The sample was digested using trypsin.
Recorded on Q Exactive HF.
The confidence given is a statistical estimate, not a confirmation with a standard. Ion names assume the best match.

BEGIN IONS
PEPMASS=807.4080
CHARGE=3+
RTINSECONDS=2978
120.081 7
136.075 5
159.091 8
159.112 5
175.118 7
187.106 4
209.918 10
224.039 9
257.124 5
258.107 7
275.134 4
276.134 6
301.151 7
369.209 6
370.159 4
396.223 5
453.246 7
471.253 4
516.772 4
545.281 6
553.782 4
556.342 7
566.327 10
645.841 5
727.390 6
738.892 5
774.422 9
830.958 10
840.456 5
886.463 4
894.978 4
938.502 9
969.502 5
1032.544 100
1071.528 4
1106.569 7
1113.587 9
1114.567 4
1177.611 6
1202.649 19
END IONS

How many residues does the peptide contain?
22 residues in total.

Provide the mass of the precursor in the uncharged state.
The value is 2419.202 Da, the product of (m/z − 1.00728) and 3.

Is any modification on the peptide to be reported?
No modification to report.

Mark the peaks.
175.118 (y1); 727.390 (y6); 840.456 (y7); 969.502 (y8); 1106.569 (y9); 553.782 (y9^2); 1177.611 (y10); 645.841 (y11^2); 738.892 (y13^2); 774.422 (y14^2); 830.958 (y15^2); 894.978 (y16^2); 938.502 (y17^2); 187.106 (b2); 545.281 (y9-17^2); 886.463 (y16-17^2); 1114.567 (b21-18^2); 159.112 (a2)

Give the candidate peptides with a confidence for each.
  VSDNESQLASVLAHEISHVTQR 0.99

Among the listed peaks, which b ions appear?
b2.

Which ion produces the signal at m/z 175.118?
Peak m/z 175.118 -> y1: the last residue (R), charge 1+.

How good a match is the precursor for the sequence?
Theoretical m/z 807.4103; mass error -2.9 ppm.

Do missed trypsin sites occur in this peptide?
No.